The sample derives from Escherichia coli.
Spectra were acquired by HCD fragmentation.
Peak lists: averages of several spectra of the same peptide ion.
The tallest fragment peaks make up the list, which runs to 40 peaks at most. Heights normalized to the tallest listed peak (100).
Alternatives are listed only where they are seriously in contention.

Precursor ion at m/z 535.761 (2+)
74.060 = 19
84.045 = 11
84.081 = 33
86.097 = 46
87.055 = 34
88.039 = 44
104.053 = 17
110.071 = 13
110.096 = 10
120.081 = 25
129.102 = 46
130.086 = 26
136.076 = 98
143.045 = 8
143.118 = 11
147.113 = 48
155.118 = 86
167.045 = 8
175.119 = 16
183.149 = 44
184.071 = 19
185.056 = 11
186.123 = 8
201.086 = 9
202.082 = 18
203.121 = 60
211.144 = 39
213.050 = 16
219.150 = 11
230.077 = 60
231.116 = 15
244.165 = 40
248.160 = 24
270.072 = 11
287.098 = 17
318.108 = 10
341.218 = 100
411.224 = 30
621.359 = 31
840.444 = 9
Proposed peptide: NDGYPIYTK
Conf.: 99%
Formula: C49H71N11O16; Calculated monoisotopic mass: 1069.5080 Da; Stretches of unproven order: N1-D2, P5-I6
Annotated peaks:
74.060 = 19 immonium T
84.045 = 11 ?
84.081 = 33 immonium K-NH3
86.097 = 46 immonium L/I
87.055 = 34 a1
88.039 = 44 immonium D
104.053 = 17 ?
110.071 = 13 ?
110.096 = 10 ?
120.081 = 25 ?
129.102 = 46 y1-H2O
130.086 = 26 y1-NH3
136.076 = 98 immonium Y
143.045 = 8 ?
143.118 = 11 ?
147.113 = 48 y1
155.118 = 86 ?
167.045 = 8 ?
175.119 = 16 ?
183.149 = 44 ?
184.071 = 19 ?
185.056 = 11 ?
186.123 = 8 ?
201.086 = 9 ?
202.082 = 18 a2
203.121 = 60 ?
211.144 = 39 ?
213.050 = 16 b2-NH3
219.150 = 11 ?
230.077 = 60 b2
231.116 = 15 ?
244.165 = 40 ?
248.160 = 24 y2
270.072 = 11 b3-NH3
287.098 = 17 b3
318.108 = 10 ?
341.218 = 100 ?
411.224 = 30 y3
621.359 = 31 y5
840.444 = 9 ?